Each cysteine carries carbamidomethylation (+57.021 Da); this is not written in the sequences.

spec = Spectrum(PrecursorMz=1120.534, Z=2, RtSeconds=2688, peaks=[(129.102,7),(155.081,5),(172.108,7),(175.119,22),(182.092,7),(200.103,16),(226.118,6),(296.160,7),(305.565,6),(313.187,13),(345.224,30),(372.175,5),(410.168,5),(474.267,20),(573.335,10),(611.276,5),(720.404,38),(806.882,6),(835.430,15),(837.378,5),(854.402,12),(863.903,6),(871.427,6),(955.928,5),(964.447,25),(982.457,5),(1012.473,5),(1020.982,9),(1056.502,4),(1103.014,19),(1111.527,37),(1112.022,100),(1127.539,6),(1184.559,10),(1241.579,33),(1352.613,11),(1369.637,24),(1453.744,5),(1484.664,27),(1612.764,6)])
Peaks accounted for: a2+ 172.108; y1+ 175.119; b2-H2O+ 182.092; b2+ 200.103; b3-NH3+ 296.160; b3+ 313.187; y3+ 345.224; y4+ 474.267; y5+ 573.335; b6-NH3+ 611.276; y6+ 720.404; y14++ 806.882; y7+ 835.430; b8-NH3+ 854.402; y15++ 863.903; b8+ 871.427; y17-NH3++ 955.928; y17++ 964.447; b9-NH3+ 982.457; y18-NH3++ 1012.473; y18++ 1020.982; b10+ 1056.502; precursor-H2O++ 1111.527; precursor-NH3++ 1112.022; y9+ 1127.539; y10+ 1184.559; y11+ 1241.579; y12-NH3+ 1352.613; y12+ 1369.637; y13+ 1484.664; y14+ 1612.764
Assignment: QAISNNKDQGGYEDFVEGLR
Confidence in the match: 0.99
Theoretical neutral mass: 2239.0505 Da | Matched intensity: 89% | From protein: Myosin light chain 1/3, skeletal muscle isoform (Myl1, P05977) | Protein positions: 112-131 | Organism: Mus musculus

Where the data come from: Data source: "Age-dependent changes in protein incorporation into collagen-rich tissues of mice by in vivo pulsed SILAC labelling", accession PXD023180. Sample species: Mus musculus. For digestion, trypsin was used. The peptide ions were fragmented by HCD.